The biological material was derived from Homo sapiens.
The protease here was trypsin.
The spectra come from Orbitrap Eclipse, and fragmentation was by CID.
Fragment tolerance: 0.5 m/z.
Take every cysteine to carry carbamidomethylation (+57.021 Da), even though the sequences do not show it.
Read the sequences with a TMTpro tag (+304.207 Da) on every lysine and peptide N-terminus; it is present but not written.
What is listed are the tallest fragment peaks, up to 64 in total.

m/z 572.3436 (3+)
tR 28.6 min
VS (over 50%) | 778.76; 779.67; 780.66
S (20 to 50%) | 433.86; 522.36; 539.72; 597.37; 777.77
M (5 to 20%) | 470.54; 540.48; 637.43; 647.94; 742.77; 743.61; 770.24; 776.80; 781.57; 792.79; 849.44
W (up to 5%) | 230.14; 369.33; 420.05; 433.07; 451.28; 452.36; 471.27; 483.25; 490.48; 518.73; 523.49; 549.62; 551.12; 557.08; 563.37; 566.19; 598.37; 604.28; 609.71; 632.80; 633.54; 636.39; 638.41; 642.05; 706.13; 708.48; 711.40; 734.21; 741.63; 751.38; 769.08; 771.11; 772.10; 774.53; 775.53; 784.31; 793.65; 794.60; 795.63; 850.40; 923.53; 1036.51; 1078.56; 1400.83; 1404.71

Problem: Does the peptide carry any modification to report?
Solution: No, nothing to report.

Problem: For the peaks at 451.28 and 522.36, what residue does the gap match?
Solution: Taking the difference yields 71.08, in agreement with alanine (A), residue mass 71.04.

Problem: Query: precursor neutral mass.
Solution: 1714.009 Da, the result of (m/z minus 1.00728) times 3.

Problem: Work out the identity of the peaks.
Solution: 369.33 (b1^2), 433.86 (b2^2), 451.28 (y1), 522.36 (y2), 523.49 (y2 iso1), 539.72 (b4^2), 597.37 (b5^2), 632.80 (b6^2), 637.43 (y3), 638.41 (y3 iso1), 849.44 (y5), 850.40 (y5 iso1)

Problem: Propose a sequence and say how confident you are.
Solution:
1) KEPDDAK - 0.98

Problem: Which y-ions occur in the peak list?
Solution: y1, y2, y3 and y5.